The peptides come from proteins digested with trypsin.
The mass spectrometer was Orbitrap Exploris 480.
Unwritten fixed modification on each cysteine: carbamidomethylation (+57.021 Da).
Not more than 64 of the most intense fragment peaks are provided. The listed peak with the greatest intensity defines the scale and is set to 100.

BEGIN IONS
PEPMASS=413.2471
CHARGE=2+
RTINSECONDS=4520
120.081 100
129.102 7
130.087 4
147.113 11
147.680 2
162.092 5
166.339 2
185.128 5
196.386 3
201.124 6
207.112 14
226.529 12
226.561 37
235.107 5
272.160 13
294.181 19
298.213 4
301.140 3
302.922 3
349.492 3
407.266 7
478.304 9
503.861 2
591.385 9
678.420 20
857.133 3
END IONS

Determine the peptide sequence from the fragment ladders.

In neutral form, the 2+ precursor at m/z 413.2471 has a mass of 824.480 Da.

In the y series, reading runs from the C-terminus and begins at water plus a proton (19.018):
y1 147.113: +128.095 = K
y2 294.181: +147.068 = F
y3 407.266: +113.085 = L/I
y4 478.304: +71.038 = A
y5 591.385: +113.081 = L/I
y6 678.420: +87.035 = S
Last y ion to whole peptide (MH+): 147.07 = F

The matching sequence is FSLALFK, which has a calculated mass of 824.480 Da. The mass differences alone cannot distinguish L from I.

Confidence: 99%
Assigned peaks: 120.081 = imm(F), 678.420 = y6, 294.181 = y2, 207.112 = a2, 272.160 = int(SLA), 147.113 = y1, 478.304 = y4, 591.385 = y5, 129.102 = y1-H2O, 407.266 = y3, 201.124 = int(SL), 185.128 = int(LA), 235.107 = b2, 298.213 = int(LAL), 130.087 = y1-NH3